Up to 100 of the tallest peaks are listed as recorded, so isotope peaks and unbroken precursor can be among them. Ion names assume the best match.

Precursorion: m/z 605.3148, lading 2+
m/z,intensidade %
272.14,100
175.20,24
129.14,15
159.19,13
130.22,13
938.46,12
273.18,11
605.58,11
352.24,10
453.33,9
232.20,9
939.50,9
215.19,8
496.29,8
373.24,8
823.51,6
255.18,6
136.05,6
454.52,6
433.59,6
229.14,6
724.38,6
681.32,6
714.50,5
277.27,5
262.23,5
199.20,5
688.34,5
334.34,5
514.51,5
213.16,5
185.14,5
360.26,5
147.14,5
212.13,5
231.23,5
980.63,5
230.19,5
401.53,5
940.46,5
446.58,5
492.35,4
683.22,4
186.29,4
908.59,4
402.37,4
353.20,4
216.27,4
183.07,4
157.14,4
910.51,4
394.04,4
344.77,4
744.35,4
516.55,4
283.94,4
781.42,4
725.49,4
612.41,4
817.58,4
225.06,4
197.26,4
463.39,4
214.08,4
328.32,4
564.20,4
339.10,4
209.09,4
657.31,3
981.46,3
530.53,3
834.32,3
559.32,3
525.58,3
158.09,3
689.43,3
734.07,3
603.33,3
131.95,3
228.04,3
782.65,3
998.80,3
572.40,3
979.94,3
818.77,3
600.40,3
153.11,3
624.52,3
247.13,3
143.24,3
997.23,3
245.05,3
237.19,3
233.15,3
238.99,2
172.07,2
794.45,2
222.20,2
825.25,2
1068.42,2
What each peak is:
ion	m/z
y1-H2O	157.14
y1	175.20
y2-NH3	255.18
y2	272.14
b4	373.24
b8	823.51
b9	938.46
Call: SGIDLTHVDPR
Probability: 98%
Next best: none
Modified residues: none; Calculated mass: 1208.6149 Da; Precursor mass error: +0.1 ppm; Cleavages seen: 4 of 10; Taxon: Mycolicibacterium smegmatis; Observed mass: 1208.615 Da

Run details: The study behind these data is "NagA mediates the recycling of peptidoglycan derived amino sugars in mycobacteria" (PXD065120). Material from Mycolicibacterium smegmatis was analysed. Conditions of this sample: material: whole cells; medium: Middlebrook 7H9; time: mid-exponential phase (OD600 0.8); genotype: wild type. Proteins were subjected to digestion with trypsin. Mass spectrometer used: Orbitrap Fusion. Fragment masses are of low resolution, good to about 0.5 m/z.